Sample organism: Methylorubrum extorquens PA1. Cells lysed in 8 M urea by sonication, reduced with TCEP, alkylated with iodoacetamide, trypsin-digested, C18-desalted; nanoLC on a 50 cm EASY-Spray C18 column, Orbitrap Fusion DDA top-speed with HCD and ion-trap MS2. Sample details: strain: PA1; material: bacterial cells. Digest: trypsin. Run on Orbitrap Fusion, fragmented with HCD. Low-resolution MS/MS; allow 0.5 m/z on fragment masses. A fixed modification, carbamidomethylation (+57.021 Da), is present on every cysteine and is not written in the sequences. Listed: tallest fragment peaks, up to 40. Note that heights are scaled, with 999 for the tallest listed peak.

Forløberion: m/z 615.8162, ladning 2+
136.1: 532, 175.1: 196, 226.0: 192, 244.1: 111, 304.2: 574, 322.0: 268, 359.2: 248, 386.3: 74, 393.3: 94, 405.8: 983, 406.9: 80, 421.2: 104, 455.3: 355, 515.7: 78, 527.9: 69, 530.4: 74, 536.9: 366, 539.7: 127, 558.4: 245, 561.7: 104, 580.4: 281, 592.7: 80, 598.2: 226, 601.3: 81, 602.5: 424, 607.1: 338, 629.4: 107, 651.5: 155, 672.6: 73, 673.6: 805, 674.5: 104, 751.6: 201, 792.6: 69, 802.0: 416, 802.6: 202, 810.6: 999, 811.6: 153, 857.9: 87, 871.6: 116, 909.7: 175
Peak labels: 175.1 is y1 +R, 359.2 is y3 +AL, 602.5 is y5 +NE, 673.6 is y6 +A, 810.6 is y7 +H, 405.8 is y7++, 909.7 is y8 +V, 455.3 is y8++, 536.9 is y9++ +Y, 580.4 is y10++ +S, 421.2 is b4, 558.4 is b5 +H, 629.4 is b6 +A, 792.6 is y7-H2O, 527.9 is y9-H2O++, 304.2 is b3-H2O, 393.3 is a4, 530.4 is a5, 607.1 is prec-H2O++, 136.1 is imm. Y, 674.5 is y6 13C, 811.6 is y7 13C
Peptide candidates:
- ASYVHANEALR - 0.99
Theoretical neutral mass: 1229.6153 Da; Error: +2.1 ppm; Matched intensity: 73%